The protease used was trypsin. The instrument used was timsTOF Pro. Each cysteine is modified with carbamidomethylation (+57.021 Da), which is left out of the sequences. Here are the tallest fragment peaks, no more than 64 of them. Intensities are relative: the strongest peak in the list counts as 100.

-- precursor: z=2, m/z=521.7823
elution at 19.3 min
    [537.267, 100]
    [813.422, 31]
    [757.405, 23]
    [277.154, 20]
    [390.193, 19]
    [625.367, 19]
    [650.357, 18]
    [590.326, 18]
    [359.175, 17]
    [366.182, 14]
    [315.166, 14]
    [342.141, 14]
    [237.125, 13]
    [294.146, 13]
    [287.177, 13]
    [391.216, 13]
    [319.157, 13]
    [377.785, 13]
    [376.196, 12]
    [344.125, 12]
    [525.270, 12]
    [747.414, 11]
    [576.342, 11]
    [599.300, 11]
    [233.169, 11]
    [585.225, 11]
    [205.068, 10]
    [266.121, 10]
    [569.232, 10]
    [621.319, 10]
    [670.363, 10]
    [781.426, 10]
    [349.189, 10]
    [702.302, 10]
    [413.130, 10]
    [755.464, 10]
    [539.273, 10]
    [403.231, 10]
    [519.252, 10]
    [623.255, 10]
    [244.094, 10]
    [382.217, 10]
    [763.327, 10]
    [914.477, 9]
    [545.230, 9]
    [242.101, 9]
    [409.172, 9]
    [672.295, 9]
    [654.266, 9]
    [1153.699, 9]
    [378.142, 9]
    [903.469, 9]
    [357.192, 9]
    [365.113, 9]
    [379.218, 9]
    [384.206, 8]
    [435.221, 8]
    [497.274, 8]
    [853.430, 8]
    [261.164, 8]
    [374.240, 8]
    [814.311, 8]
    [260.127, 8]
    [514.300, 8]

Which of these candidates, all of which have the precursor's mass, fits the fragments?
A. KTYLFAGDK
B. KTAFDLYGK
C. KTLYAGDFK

Best fit: A
The b and y ion matches total 8 for A, 2 for B and 3 for C.

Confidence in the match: 0.99
Ion assignments: y5 = 537.267; y7 = 813.422; y4 = 390.193; y6 = 650.357; b7^2 = 391.216; y3 = 319.157; internal-TYLF = 525.270; b7 = 781.426; y5-18 = 519.252; internal-AGD = 244.094; b7-18^2 = 382.217; y8 = 914.477; y5-18^2 = 260.127